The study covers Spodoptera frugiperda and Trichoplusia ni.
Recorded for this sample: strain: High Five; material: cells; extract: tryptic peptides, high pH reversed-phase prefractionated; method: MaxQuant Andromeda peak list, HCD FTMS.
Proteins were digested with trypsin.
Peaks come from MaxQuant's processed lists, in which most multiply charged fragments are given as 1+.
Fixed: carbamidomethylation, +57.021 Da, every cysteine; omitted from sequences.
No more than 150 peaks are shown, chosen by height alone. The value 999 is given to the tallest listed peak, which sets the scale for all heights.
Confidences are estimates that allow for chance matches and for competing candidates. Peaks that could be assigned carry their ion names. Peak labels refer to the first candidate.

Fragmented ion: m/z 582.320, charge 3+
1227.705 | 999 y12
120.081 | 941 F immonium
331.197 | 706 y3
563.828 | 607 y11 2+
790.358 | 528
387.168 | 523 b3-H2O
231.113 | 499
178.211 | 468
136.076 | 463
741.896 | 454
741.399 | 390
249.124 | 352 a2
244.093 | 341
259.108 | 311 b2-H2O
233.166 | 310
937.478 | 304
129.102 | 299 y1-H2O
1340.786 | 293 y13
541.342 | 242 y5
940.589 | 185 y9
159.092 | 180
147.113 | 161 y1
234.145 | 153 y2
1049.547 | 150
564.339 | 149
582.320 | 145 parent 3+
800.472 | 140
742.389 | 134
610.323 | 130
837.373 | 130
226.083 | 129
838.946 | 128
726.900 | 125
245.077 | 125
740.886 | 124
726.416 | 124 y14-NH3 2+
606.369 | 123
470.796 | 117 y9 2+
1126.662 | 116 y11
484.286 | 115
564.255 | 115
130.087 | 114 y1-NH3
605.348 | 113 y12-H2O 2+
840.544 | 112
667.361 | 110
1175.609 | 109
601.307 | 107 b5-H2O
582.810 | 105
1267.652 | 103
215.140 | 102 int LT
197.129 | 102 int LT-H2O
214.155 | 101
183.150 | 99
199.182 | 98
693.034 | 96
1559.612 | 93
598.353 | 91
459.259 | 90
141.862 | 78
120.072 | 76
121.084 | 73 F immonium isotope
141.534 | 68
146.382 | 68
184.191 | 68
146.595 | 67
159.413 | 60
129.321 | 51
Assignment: EFQLTN[+0.9840]ATGLKPIPSK 98%
Mods: deamidation on N6; Chemical formula: C79H129N19O25; Explained intensity: 48%; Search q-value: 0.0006; Protein: Nucleolar protein 6 (LOC113493779, A0A7E5VH03); Taxon: Trichoplusia ni; Observed mass: 1743.938 Da; Stretches of unproven order: E1-Q3, N6-A7, T8-K11, P12-I13